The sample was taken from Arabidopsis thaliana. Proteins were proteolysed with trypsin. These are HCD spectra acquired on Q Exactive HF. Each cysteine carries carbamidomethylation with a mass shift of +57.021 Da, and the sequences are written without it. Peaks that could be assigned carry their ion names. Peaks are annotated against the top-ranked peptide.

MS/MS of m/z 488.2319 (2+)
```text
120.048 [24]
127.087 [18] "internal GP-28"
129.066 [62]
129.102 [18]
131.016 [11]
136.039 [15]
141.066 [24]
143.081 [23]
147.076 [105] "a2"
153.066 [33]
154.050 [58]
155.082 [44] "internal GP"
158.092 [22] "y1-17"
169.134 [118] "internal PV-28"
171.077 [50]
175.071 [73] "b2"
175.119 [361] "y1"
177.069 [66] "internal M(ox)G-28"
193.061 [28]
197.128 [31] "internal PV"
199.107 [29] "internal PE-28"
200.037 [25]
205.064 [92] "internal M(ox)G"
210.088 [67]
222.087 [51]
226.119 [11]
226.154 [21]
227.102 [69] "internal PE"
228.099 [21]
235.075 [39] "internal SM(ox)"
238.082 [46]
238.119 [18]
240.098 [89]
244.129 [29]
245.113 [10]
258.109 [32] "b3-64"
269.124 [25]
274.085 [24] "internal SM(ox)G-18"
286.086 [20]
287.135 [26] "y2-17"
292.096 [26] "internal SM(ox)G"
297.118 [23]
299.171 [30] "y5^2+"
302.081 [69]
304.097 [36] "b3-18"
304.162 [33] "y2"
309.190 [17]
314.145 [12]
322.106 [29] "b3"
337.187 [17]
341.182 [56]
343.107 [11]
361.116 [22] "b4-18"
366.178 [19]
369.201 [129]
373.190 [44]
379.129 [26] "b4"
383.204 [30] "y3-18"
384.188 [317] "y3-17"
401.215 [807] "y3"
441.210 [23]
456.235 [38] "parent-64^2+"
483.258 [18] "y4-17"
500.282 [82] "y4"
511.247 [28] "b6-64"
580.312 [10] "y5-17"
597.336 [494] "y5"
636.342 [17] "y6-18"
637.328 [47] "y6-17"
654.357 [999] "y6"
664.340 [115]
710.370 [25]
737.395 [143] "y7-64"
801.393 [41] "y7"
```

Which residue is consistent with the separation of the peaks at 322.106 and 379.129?
A residue mass of 57.021, that of glycine (G), matches the observed gap of 57.023.

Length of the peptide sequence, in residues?
Peptide length = 9 residues.

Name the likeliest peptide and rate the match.
SSM(ox)GPVPER (confidence 99%)

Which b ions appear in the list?
b2, b3 and b4.

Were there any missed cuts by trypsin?
No.

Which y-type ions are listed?
y1, y2, y3, y4, y5, y6 and y7.

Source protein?
non-specific serine/threonine protein kinase (AT9943_LOCUS10040, A0A7G2EM74), residues 123 to 131; the same sequence is also encoded elsewhere (other genes: 1).